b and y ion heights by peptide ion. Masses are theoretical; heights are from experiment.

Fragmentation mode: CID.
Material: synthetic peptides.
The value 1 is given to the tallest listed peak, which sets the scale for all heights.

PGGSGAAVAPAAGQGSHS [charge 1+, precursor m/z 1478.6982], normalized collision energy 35
(498.231 0.02) = b7
(572.242 0.05) = y6
(597.299 0.02) = b8
(643.279 0.10) = y7
(668.336 0.05) = b9
(714.317 0.03) = y8
(765.389 0.02) = b10
(811.369 1.00) = y9
(836.426 0.06) = b11
(882.406 0.54) = y10
(907.463 0.08) = b12
(964.485 0.04) = b13
(981.475 0.14) = y11
(1052.512 0.13) = y12
(1092.543 0.08) = b14
(1123.549 0.05) = y13
(1149.565 0.03) = b15
(1180.571 0.09) = y14
(1236.597 0.07) = b16
(1267.603 0.06) = y15
(1324.624 0.27) = y16
(1373.656 0.79) = b17
(1381.646 0.07) = y17

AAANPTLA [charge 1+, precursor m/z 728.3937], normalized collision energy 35
(328.162 0.02) = b4
(401.239 0.29) = y4
(425.214 0.02) = b5
(515.282 0.08) = y5
(526.262 0.07) = b6
(586.320 0.03) = y6
(639.346 1.00) = b7

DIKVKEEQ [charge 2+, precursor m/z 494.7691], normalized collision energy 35
(147.076 0.02) = y1
(229.118 0.05) = b2
(276.119 0.01) = y2
(357.213 0.04) = b3
(380.714 0.64) = y6^2
(405.162 0.02) = y3
(421.735 0.02) = b7^2
(437.256 1.00) = y7^2
(456.282 0.10) = b4
(533.257 0.16) = y4
(584.377 0.02) = b5
(632.325 0.39) = y5
(713.419 0.03) = b6
(760.420 0.27) = y6
(842.462 0.08) = b7